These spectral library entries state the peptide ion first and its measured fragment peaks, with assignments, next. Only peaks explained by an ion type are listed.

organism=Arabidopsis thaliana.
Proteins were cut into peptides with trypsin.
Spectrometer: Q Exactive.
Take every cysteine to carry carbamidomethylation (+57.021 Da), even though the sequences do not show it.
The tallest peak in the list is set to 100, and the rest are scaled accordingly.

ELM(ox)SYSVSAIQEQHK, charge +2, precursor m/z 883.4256
372.1644	28 <b3-18>
390.1693	7 <b3>
541.2755	10 <y4>
669.3326	14 <y5>
709.2866	7 <b6-18>
762.3580	14 <y13^2+>
782.4116	10 <y6>
853.4557	15 <y7>
874.4305	6 <p-18^2+>
940.4875	76 <y8>
1039.5609	34 <y9>
1108.5815	10 <y10-18>
1126.5840	100 <y10>
1289.6432	33 <y11>
1376.6816	75 <y12>
Chance of being right: 99%

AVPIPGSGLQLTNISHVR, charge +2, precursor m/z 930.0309
498.2797	3 <y4>
540.2766	1 <int PGSGLQ>
662.8761	1 <y12^2+>
691.3841	1 <y13^2+>
725.4042	2 <y6>
730.9009	6 <y14-18^2+>
739.9114	68 <y14^2+>
796.4495	2 <y15^2+>
826.4535	6 <y7>
844.9775	10 <y16^2+>
939.5394	6 <y8>
1067.5977	8 <y9>
1180.6899	2 <y10>
1237.7083	6 <y11>
1324.7389	4 <y12>
1381.7588	7 <y13>
1460.7938	5 <y14-18>
1478.8112	100 <y14>
1591.8978	4 <y15>
1688.9482	9 <y16>
Chance of being right: 99%

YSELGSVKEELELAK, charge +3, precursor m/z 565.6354
480.2783	11 <y8^2+>
529.8096	9 <y9^2+>
573.3530	16 <y5>
601.8334	45 <y11^2+>
649.3764	7 <y12-18^2+>
658.3828	43 <y12^2+>
713.8904	16 <y13-18^2+>
722.8985	55 <y13^2+>
757.4139	16 <y14-18^2+>
766.4170	100 <y14^2+>
959.5425	28 <y8>
Chance of being right: 99%